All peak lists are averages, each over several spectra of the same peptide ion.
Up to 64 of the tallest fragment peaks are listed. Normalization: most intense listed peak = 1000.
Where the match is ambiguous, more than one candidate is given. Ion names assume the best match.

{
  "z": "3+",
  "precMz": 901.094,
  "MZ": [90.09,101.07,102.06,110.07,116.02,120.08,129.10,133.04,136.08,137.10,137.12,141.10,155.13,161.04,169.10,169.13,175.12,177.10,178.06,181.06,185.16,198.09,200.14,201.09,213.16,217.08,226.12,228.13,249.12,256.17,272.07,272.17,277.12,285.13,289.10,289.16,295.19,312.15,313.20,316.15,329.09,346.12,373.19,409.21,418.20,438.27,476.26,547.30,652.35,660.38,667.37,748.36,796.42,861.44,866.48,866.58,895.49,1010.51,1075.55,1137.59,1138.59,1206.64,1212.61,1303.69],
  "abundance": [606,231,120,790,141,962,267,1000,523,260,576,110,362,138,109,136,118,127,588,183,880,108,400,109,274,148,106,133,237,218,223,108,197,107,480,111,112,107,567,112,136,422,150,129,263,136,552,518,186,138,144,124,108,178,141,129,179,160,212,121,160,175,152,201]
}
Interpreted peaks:
- 101.07: imm. Q
- 102.06: imm. E
- 110.07: imm. H
- 120.08: imm. F
- 129.10: y1-H2O
- 136.08: imm. Y
- 185.16: a2
- 213.16: b2
- 226.12: y4-NH3++
- 289.10: int CQG
- 652.35: y6
ID: VICQGFTGS(cam)QGT(cam)FH(cam)SEQAIAYGTK - very weak; alternatively (cam)-VICQGFTGS(cam)QGT(cam)FHSEQAIAYGTK - very weak; alternatively VICQGFTGS(cam)QGT(cam)FHSE(cam)QAIAYGTK - very weak

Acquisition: Species of origin: Escherichia coli. Precursors were fragmented using HCD.